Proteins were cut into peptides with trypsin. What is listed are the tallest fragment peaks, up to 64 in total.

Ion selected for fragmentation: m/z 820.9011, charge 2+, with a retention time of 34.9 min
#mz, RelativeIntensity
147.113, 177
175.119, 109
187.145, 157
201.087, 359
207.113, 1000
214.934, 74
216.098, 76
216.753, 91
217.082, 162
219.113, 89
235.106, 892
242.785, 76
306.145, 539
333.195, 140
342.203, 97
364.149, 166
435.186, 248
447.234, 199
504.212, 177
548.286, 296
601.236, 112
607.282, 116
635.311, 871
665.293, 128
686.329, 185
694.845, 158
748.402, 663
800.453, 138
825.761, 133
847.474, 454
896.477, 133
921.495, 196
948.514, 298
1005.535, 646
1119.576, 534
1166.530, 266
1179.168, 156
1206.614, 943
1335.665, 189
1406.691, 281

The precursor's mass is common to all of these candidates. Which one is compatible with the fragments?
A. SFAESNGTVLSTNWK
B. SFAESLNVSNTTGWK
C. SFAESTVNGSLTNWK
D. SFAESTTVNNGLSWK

A, sequence SFAESNGTVLSTNWK. Ion types: b and y; matched: 16 for A, 10 for B, 12 for C and 9 for D.

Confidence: 0.99
Matched peaks: 147.113 -> y1, 201.087 -> int. AE, 207.113 -> a2, 216.098 -> int. TN, 217.082 -> int. ES, 219.113 -> int. FA, 235.106 -> b2, 306.145 -> b3, 333.195 -> y2, 435.186 -> b4, 447.234 -> y3, 504.212 -> b5-H2O, 548.286 -> y4, 635.311 -> y5, 694.845 -> y13-H2O^2, 748.402 -> y6, 847.474 -> y7, 948.514 -> y8, 1005.535 -> y9, 1119.576 -> y10, 1206.614 -> y11, 1335.665 -> y12, 1406.691 -> y13